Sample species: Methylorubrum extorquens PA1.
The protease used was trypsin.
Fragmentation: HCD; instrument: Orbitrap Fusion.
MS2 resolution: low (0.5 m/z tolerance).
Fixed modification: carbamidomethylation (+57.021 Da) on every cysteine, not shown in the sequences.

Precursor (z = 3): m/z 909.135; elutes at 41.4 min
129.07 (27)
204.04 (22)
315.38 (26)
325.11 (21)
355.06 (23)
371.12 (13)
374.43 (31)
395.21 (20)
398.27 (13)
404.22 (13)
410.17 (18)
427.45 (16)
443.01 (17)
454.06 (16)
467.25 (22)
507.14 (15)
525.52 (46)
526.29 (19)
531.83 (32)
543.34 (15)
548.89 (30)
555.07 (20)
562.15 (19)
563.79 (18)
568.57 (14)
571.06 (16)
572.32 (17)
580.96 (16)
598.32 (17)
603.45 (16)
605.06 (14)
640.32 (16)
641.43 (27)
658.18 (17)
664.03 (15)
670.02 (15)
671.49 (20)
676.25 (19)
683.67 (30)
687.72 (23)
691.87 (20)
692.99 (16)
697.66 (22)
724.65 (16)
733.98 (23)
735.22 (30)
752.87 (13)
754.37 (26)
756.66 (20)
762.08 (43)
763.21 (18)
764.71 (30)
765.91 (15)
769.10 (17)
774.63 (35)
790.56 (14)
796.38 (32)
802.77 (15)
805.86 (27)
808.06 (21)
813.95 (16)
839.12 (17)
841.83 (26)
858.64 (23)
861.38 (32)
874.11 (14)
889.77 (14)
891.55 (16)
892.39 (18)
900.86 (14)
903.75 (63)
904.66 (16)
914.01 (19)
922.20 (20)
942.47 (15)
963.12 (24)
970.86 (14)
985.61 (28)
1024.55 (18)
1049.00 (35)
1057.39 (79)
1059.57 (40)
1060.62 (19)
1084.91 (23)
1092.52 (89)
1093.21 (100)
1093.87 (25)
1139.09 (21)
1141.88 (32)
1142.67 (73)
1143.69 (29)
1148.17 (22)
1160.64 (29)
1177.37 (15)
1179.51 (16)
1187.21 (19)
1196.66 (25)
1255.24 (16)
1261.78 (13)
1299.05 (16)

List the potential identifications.
GAANEVAGNVKQGVGNVTGNDKLQAEGK (99%)

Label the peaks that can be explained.
204.04: y2 +GK; 404.22: y4 +AE; 1059.57: y10; 1160.64: y11 +T; 922.20: y18²⁺; 1057.39: y21²⁺ +GNV; 1092.52: y22²⁺ +A; 1141.88: y23²⁺ +V; 762.08: y23³⁺; 129.07: b2 +GA; 1196.66: b13; 733.98: b16²⁺ +VGN; 1261.78: b26²⁺; 1060.62: y10+i

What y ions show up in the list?
y2, y4, y10, y11, y18, y21, y22 and y23.

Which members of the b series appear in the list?
b2, b13, b16 and b26.

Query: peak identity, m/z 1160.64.
m/z 1160.64, ion y11, the last 11 residues (TGNDKLQAEGK), charge 1+.

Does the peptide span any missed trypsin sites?
It contains 2, located after K11 and K22.